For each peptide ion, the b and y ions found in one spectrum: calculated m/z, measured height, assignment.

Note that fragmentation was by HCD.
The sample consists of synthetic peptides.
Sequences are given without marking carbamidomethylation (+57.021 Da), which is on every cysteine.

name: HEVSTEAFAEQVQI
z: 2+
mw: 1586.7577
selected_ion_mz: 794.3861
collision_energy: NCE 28
peakList:
  132.102: 40  # y1
  260.160: 839  # y2
  267.109: 100  # b2
  359.229: 230  # y3
  366.177: 130  # b3
  377.672: 130  # b7 2+
  451.206: 509  # b8 2+
  453.209: 80  # b4
  486.725: 899  # b9 2+
  487.287: 70  # y4
  551.246: 599  # b10 2+
  554.257: 50  # b5
  615.275: 140  # b11 2+
  616.330: 40  # y5
  664.810: 400  # b12 2+
  683.299: 300  # b6
  687.367: 50  # y6
  754.337: 779  # b7
  901.405: 999  # b8
  972.442: 899  # b9
  1101.485: 719  # b10
  1229.543: 949  # b11
  1328.612: 829  # b12

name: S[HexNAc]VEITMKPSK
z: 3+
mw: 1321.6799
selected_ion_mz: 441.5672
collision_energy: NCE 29
peakList:
  147.113: 70  # y1
  234.145: 20  # y2
  331.198: 260  # y3
  346.194: 30  # y6 2+
  402.736: 10  # y7 2+
  459.293: 100  # y4
  467.257: 150  # y8 2+
  516.792: 50  # y9 2+
  590.333: 80  # y5
  691.381: 400  # y6
  804.465: 250  # y7
  933.507: 999  # y8
  1032.576: 70  # y9

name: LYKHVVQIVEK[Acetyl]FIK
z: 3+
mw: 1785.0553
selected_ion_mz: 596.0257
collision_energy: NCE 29
peakList:
  147.113: 230  # y1
  260.197: 80  # y2
  277.155: 150  # b2
  321.192: 40  # b5 2+
  370.726: 150  # b6 2+
  403.245: 80  # y6 2+
  407.265: 50  # y3
  434.756: 370  # b7 2+
  491.298: 300  # b8 2+
  542.309: 60  # b4
  577.371: 250  # y4
  641.377: 370  # b5
  690.406: 80  # b11 2+
  691.414: 240  # y11 2+
  706.413: 849  # y5
  740.445: 240  # b6
  755.461: 270  # y12 2+
  805.482: 999  # y6
  836.993: 360  # y13 2+
  868.504: 220  # b7
  918.566: 639  # y7
  1046.625: 290  # y8
  1145.693: 70  # y9

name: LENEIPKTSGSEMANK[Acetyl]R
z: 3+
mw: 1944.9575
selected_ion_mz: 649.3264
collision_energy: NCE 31
peakList:
  175.119: 50  # y1
  243.134: 679  # b2
  331.176: 50  # y5 2+
  357.177: 260  # b3
  459.267: 160  # y3
  486.219: 200  # b4
  530.305: 420  # y4
  599.304: 40  # b5
  625.812: 60  # y11 2+
  661.345: 230  # y5
  674.338: 999  # y12 2+
  730.880: 200  # y13 2+
  790.388: 80  # y6
  795.401: 50  # y14 2+
  852.423: 370  # y15 2+
  877.420: 80  # y7
  916.944: 70  # y16 2+
  934.441: 130  # y8
  1021.473: 190  # y9
  1122.521: 310  # y10
  1347.669: 210  # y12

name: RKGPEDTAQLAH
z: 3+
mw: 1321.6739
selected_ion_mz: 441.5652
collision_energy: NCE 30
peakList:
  156.077: 999  # y1
  220.142: 50  # b4 2+
  227.114: 320  # y2
  284.664: 80  # b5 2+
  285.203: 30  # b2
  340.198: 160  # y3
  342.177: 270  # b6 2+
  342.225: 80  # b3
  392.701: 100  # b7 2+
  428.220: 110  # b8 2+
  468.257: 140  # y4
  492.249: 300  # b9 2+
  539.294: 270  # y5
  548.791: 90  # b10 2+
  568.320: 150  # b5
  584.309: 50  # b11 2+
  640.341: 120  # y6
  683.347: 160  # b6
  755.368: 110  # y7
  784.395: 40  # b7
  855.432: 80  # b8
  983.490: 110  # b9

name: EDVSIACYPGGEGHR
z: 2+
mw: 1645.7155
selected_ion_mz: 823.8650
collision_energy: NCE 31
peakList:
  175.119: 110  # y1
  245.077: 260  # b2
  312.178: 10  # y2
  344.145: 90  # b3
  355.172: 20  # y7 2+
  369.199: 120  # y3
  431.177: 100  # b4
  436.704: 20  # y8 2+
  516.719: 10  # y9 2+
  544.261: 30  # b5
  552.238: 50  # y10 2+
  555.263: 30  # y5
  612.285: 70  # y6
  615.298: 20  # b6
  652.296: 20  # y12 2+
  701.830: 10  # y13 2+
  709.338: 969  # y7
  775.329: 10  # b7
  872.401: 370  # y8
  1032.432: 599  # y9
  1103.469: 999  # y10
  1216.553: 170  # y11
  1303.585: 200  # y12

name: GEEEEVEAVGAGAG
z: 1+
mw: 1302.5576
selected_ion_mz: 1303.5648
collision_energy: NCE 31
peakList:
  187.071: 330  # b2
  316.114: 370  # b3
  332.156: 140  # y5
  431.225: 130  # y6
  445.157: 500  # b4
  574.199: 589  # b5
  673.268: 689  # b6
  802.310: 490  # b7
  873.347: 999  # b8
  972.416: 200  # b9
  1029.437: 150  # b10

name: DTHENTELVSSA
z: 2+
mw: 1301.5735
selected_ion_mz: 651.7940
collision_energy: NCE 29
peakList:
  177.087: 460  # y2
  264.119: 370  # y3
  354.141: 50  # b3
  363.187: 40  # y4
  414.162: 100  # b7 2+
  470.704: 170  # b8 2+
  476.271: 10  # y5
  483.183: 120  # b4
  520.238: 50  # b9 2+
  563.754: 70  # b10 2+
  597.226: 90  # b5
  698.274: 120  # b6
  827.317: 739  # b7
  940.401: 999  # b8
  1039.469: 390  # b9
  1126.501: 80  # b10

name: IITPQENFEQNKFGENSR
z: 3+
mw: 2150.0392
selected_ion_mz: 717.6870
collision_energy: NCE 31
peakList:
  175.119: 69  # y1
  227.175: 586  # b2
  328.223: 172  # b3
  355.167: 103  # y6 2+
  376.194: 103  # y3
  419.214: 34  # y7 2+
  505.237: 34  # y4
  562.258: 310  # y5
  604.786: 34  # y10 2+
  678.321: 34  # y11 2+
  709.326: 482  # y6
  735.342: 138  # y12 2+
  799.863: 241  # y13 2+
  837.421: 103  # y7
  863.893: 241  # y14 2+
  912.419: 999  # y15 2+
  951.464: 103  # y8
  962.943: 620  # y16 2+
  1079.523: 103  # y9
  1208.565: 103  # y10
  1355.634: 34  # y11

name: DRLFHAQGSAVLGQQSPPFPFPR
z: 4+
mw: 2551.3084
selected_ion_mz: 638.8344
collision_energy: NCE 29
peakList:
  175.119: 30  # y1
  258.650: 40  # y4 2+
  272.172: 70  # y2
  332.184: 20  # y5 2+
  335.177: 40  # b5 2+
  370.696: 20  # b6 2+
  380.711: 80  # y6 2+
  429.237: 999  # y7 2+
  432.567: 20  # b12 3+
  434.725: 80  # b7 2+
  451.574: 50  # b13 3+
  463.236: 20  # b8 2+
  472.753: 20  # y8 2+
  494.260: 10  # b14 3+
  506.752: 100  # b9 2+
  516.293: 250  # y4
  532.288: 50  # b4
  536.946: 40  # b15 3+
  542.270: 549  # b10 2+
  565.957: 100  # b16 3+
  591.804: 929  # b11 2+
  648.346: 460  # b12 2+
  663.361: 70  # y5
  669.347: 70  # b5
  674.350: 30  # y19 3+
  676.857: 240  # b13 2+
  685.864: 100  # y12 2+
  740.384: 60  # b6
  740.886: 240  # b14 2+
  760.414: 460  # y6
  804.916: 130  # b15 2+
  848.432: 120  # b16 2+
  857.467: 889  # y7
  868.442: 50  # b7
  925.464: 10  # b8
  944.499: 270  # y8
  1012.496: 20  # b9
  1072.557: 60  # y9
  1083.533: 40  # b10
  1084.555: 20  # y20 2+
  1182.601: 100  # b11
  1295.686: 50  # b12
  1352.707: 30  # b13
  1480.766: 10  # b14

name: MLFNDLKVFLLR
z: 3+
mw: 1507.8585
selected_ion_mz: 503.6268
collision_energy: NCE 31
peakList:
  175.119: 80  # y1
  245.132: 140  # b2
  288.203: 40  # y2
  388.263: 40  # y6 2+
  401.287: 80  # y3
  444.805: 80  # y7 2+
  502.319: 70  # y8 2+
  548.355: 260  # y4
  559.340: 250  # y9 2+
  621.270: 20  # b5
  632.874: 999  # y10 2+
  647.424: 390  # y5
  689.416: 569  # y11 2+
  775.519: 240  # y6
  888.603: 100  # y7
  1003.630: 90  # y8
  1117.673: 60  # y9

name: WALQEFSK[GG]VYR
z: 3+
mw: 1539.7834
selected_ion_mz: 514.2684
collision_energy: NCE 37
peakList:
  175.119: 380  # y1
  258.124: 260  # b2
  338.182: 609  # y2
  340.198: 50  # y4 2+
  383.714: 80  # y5 2+
  437.251: 799  # y3
  457.248: 50  # y6 2+
  499.266: 50  # b4
  628.309: 70  # b5
  679.389: 410  # y4
  766.421: 999  # y5
  913.489: 609  # y6
  1042.532: 599  # y7
  1170.590: 160  # y8